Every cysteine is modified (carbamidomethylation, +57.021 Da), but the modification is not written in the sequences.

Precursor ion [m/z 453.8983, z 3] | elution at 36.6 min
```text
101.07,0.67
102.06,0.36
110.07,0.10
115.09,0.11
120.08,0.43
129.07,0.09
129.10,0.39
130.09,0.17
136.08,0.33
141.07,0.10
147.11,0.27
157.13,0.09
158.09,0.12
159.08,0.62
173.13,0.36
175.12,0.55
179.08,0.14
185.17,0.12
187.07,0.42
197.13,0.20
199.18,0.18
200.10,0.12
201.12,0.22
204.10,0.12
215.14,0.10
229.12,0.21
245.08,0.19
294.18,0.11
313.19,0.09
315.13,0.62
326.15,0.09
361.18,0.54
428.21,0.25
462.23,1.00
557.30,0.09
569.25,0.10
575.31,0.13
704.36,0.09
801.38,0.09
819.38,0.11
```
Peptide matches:
- DAQIIDELTGER, near certain
Elemental formula: C56H94N16O23 | Monoisotopic mass: 1358.6678 Da | Explained intensity: 67% | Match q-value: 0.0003 | Taxon: Vibrio anguillarum | Neutral mass: 1358.673 Da
Peak identities: 462.23 (y4) | 101.07 (immonium Q) | 315.13 (b3) | 159.08 (a2) | 175.12 (y1) | 361.18 (y3) | 187.07 (b2) | 102.06 (immonium E) | 428.21 (b4) | 201.12 (internal-ID-CO) | 229.12 (internal-ID) | 197.13 (internal-LT-H2O) | 245.08 (internal-DE) | 575.31 (y5) | 200.10 (internal-AQ) | 158.09 (y1-NH3) | 819.38 (y7) | 215.14 (internal-LT) | 557.30 (y5-H2O) | 313.19 (internal-AQI) | 704.36 (y6) | 801.38 (y7-H2O)

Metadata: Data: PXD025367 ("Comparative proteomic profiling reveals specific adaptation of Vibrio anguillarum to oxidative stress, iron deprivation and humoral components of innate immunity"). The sample analysed here came from Vibrio anguillarum. enzyme=trypsin. MS2 spectra: HCD, acquired on Q Exactive.